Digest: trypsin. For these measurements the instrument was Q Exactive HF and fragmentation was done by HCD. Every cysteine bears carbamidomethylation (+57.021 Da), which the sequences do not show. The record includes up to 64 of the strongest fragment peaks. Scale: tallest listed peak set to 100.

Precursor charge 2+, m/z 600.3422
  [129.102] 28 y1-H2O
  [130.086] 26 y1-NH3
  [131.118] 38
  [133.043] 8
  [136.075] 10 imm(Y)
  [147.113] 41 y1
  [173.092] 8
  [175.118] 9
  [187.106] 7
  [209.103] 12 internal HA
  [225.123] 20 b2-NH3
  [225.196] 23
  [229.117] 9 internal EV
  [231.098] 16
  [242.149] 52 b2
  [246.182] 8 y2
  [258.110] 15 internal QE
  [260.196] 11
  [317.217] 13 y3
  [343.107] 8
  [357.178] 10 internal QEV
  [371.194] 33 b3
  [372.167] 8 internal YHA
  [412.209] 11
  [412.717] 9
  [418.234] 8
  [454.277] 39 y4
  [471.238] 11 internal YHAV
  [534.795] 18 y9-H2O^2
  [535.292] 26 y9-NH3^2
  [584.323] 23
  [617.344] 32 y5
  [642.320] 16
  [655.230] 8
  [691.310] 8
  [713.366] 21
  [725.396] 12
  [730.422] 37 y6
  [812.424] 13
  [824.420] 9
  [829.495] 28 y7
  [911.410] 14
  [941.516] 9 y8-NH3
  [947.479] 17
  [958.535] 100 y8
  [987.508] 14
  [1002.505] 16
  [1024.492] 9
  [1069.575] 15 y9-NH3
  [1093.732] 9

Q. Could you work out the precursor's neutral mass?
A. Neutral mass = 2 × (m/z − 1.00728) = 1198.670 Da.

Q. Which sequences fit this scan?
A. IQEVIYHAVK, 0.99

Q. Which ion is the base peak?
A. m/z: 958.535 | Ion: y8 | Description: the last 8 residues (EVIYHAVK), charge 1+

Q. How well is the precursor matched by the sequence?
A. -1.0 ppm, based on a calculated m/z of 600.3428.

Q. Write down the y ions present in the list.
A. y1, y2, y3, y4, y5, y6, y7 and y8.